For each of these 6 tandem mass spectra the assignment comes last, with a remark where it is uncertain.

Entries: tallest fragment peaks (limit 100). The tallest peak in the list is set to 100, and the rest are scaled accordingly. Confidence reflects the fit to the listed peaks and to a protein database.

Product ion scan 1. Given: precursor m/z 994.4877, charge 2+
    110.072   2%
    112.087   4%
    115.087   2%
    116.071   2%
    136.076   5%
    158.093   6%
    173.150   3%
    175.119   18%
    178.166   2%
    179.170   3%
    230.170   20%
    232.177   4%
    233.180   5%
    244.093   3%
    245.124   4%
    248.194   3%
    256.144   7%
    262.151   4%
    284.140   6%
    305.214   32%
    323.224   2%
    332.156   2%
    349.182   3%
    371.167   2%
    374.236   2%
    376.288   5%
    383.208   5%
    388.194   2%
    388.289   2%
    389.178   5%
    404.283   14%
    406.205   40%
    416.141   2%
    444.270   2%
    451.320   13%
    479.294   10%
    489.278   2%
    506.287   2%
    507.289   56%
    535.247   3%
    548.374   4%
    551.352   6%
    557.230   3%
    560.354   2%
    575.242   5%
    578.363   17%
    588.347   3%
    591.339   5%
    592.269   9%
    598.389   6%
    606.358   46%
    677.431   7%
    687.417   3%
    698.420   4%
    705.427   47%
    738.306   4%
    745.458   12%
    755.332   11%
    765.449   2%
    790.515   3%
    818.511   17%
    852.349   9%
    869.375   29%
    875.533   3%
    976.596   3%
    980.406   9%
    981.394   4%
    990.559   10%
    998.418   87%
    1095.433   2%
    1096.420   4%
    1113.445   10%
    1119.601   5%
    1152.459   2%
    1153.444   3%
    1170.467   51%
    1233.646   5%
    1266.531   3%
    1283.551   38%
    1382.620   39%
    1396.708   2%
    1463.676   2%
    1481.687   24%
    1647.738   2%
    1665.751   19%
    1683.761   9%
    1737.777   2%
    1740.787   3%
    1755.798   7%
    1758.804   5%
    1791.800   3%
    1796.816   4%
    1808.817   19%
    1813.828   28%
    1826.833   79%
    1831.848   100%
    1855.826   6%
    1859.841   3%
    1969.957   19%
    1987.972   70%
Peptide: none found
Measured neutral mass: 1986.961 Da

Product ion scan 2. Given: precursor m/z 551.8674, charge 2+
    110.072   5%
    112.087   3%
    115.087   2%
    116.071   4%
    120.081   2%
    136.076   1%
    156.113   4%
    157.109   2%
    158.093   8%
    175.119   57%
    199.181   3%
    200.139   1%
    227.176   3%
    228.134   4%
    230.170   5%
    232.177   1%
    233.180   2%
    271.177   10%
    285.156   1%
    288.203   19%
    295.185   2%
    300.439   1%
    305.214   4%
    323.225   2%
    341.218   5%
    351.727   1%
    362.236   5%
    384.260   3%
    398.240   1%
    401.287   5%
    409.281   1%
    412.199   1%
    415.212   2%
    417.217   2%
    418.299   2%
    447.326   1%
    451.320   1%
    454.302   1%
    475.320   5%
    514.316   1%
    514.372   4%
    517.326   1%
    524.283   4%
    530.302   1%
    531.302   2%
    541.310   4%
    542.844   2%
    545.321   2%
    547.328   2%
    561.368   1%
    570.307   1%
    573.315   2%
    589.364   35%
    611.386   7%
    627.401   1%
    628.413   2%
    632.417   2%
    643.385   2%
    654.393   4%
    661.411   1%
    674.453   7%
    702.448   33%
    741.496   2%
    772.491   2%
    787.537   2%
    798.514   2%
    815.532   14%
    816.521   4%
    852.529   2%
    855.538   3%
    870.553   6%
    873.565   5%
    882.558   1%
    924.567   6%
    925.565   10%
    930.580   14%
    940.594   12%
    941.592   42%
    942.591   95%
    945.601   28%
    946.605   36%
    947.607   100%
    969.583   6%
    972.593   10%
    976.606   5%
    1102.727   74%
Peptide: (tmtpro)-GLNLLIR (prob. 90%)
Modified residues: a TMTpro tag on the N-terminus
Calculated monoisotopic mass: 1101.7195 Da
Precursor mass error: +0.7 ppm
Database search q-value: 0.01
Protein match: 5-oxoprolinase (OPLAH, O14841)
Measured neutral mass: 1101.720 Da
Marked peaks:
112.087,imm(R-NH3)
157.109,y1-H2O
158.093,y1-NH3
175.119,y1
271.177,y2-NH3
288.203,y2
305.214,cleaved tag
341.218,int. LNL
362.236,b1
384.260,y3-NH3
401.287,y3
447.326,a2
454.302,int. LNLL
475.320,b2
514.372,y4
561.368,a3
589.364,b3
611.386,y5-NH3
628.413,y5
674.453,a4
702.448,b4
741.496,y6
787.537,a5
815.532,b5
1102.727,parent

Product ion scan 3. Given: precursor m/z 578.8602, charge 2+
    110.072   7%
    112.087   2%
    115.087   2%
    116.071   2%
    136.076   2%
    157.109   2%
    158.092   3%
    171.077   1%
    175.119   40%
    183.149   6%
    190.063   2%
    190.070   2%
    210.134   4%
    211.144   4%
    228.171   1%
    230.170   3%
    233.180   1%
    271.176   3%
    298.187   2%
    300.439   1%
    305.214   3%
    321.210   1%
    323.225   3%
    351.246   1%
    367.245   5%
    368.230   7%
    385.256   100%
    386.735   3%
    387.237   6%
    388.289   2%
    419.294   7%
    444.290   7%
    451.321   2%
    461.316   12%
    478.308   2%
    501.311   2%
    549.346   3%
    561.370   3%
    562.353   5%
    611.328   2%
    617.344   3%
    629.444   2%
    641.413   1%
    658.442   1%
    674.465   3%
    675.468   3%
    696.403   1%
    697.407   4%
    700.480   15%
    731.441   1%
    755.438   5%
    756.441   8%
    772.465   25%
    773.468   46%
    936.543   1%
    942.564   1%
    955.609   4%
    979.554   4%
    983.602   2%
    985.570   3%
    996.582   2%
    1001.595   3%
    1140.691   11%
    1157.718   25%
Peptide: no peptide assigned
Measured neutral mass: 1155.706 Da

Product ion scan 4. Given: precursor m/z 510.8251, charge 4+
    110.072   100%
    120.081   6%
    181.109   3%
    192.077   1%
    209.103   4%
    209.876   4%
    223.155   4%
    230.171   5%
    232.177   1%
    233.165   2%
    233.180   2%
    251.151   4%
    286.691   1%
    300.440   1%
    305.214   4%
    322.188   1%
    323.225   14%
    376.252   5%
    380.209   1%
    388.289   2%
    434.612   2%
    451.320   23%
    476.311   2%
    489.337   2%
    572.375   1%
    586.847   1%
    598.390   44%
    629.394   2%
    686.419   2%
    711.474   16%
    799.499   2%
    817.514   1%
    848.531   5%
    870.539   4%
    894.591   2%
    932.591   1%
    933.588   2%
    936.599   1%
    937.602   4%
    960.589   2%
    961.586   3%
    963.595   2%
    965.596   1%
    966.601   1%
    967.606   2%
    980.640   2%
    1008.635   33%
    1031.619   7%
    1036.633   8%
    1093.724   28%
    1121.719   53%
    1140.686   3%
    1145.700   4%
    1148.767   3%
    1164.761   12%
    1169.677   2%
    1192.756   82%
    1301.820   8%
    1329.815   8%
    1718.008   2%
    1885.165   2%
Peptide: not identified
Measured neutral mass: 2039.271 Da

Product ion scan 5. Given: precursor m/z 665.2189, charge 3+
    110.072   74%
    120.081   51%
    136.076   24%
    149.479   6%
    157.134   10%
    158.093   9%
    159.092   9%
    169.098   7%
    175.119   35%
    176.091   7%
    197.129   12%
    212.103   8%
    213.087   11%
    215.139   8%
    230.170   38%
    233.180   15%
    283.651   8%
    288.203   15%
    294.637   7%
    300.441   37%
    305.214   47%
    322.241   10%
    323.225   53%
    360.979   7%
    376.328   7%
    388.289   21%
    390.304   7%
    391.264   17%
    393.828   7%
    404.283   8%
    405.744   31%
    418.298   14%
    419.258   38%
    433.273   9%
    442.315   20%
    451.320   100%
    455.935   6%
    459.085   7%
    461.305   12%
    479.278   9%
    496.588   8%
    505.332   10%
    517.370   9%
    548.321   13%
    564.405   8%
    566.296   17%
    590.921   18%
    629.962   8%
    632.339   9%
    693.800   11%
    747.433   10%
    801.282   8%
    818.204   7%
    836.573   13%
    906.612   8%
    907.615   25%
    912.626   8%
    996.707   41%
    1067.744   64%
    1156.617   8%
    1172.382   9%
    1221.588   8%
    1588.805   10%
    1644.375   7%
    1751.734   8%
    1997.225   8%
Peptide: no reliable match
Measured neutral mass: 1992.635 Da

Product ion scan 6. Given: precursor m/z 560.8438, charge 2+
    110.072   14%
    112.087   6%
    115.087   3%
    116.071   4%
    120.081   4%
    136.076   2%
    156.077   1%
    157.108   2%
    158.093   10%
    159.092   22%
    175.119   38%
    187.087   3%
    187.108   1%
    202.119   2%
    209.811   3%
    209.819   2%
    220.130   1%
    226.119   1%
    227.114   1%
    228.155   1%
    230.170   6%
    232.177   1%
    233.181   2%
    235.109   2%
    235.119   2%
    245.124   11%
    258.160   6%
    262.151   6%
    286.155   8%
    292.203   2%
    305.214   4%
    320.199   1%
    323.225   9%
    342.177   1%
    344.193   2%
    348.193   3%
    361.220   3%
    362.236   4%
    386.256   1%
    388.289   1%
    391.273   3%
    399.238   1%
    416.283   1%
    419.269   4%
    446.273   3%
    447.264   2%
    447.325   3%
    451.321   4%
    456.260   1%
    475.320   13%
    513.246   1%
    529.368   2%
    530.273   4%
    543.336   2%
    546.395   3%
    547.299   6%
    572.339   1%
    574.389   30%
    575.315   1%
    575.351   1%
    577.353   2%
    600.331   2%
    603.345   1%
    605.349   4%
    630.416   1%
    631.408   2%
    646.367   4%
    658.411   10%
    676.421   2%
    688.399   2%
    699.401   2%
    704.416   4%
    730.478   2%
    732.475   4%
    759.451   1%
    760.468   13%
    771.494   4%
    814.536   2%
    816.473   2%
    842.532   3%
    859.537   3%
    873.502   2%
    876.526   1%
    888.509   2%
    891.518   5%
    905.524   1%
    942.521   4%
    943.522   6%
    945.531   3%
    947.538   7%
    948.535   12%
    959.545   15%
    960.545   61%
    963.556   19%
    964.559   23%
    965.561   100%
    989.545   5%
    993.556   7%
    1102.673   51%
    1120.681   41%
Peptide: (tmtpro)-GLVWVSR (prob. 85%); else something unlisted (prob. 15%)
Modified residues: a TMTpro tag on the N-terminus
Calculated monoisotopic mass: 1119.6725 Da
Precursor mass error: +0.5 ppm
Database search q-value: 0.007
Protein match: Immunoglobulin heavy variable 3-74 (IGHV3-74, A0A0B4J1X5)
Measured neutral mass: 1119.673 Da
Marked peaks:
112.087,imm(R-NH3)
157.108,y1-H2O
158.093,y1-NH3
159.092,imm(W)
175.119,y1
245.124,y2-NH3
262.151,y2
305.214,cleaved tag
344.193,y3-NH3
361.220,y3
362.236,b1
399.238,int. LVW
447.325,a2
475.320,b2
530.273,y4-NH3
546.395,a3
547.299,y4
574.389,b3
646.367,y5
732.475,a4
759.451,y6
760.468,b4
859.537,b5
1120.681,parent

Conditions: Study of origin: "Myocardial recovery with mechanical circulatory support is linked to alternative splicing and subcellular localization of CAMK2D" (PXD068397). The sample under study is from Homo sapiens. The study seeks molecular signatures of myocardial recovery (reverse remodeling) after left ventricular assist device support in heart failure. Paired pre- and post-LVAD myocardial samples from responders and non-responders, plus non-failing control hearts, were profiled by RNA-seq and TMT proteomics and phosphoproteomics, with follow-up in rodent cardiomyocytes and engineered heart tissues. Cleavage enzyme: trypsin. Recorded on Q Exactive HF-X. Fragment m/z values are singly charged equivalents where a charge could be assigned, and as recorded otherwise.